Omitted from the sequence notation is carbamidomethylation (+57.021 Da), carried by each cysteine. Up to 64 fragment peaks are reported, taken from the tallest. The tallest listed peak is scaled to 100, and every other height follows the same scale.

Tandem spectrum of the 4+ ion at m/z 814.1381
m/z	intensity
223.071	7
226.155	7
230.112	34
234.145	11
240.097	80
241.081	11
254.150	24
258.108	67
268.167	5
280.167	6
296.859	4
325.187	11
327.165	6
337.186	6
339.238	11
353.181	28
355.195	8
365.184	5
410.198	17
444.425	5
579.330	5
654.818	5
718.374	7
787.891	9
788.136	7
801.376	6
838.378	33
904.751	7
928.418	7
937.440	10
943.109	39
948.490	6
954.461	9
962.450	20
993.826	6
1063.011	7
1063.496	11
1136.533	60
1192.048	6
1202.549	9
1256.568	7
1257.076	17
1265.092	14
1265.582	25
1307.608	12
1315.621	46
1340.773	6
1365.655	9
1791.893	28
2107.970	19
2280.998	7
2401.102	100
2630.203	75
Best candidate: EQLGPVTQEFW(diox)DNLEKETEGLRQEMSK [0.40]; alternatively something else [0.60]
Precursor neutral mass: 3252.523 Da
Ion assignments:
a(2)+ 230.11
y(2)+ 234.15
b(2)-H2O+ 240.10
b(2)-NH3+ 241.08
internal GPV 254.15
b(2)+ 258.11
internal LGP 268.17
b(3)-H2O+ 353.18
internal GPVT 355.20
y(3)+ 365.18
b(4)-H2O+ 410.20
y(12)++ 718.37
y(8)+ 948.49
y(17)++ 1063.01
y(18)++ 1136.53
y(19)-H2O++ 1192.05
y(20)-NH3++ 1256.57
y(20)-NH3++ isotope 1257.08
y(20)++ 1265.09
y(11)+ 1307.61
y(21)++ 1315.62
y(15)+ 1791.89
y(17)-NH3+ 2107.97
y(19)+ 2401.10
y(21)+ 2630.20

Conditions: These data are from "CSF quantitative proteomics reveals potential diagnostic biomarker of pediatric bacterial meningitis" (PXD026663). The sample analysed here came from Homo sapiens. The sample: material: cerebrospinal fluid. Protease for the digest: trypsin. Data acquired on Q Exactive. Note that fragments of known charge are reported as if singly charged.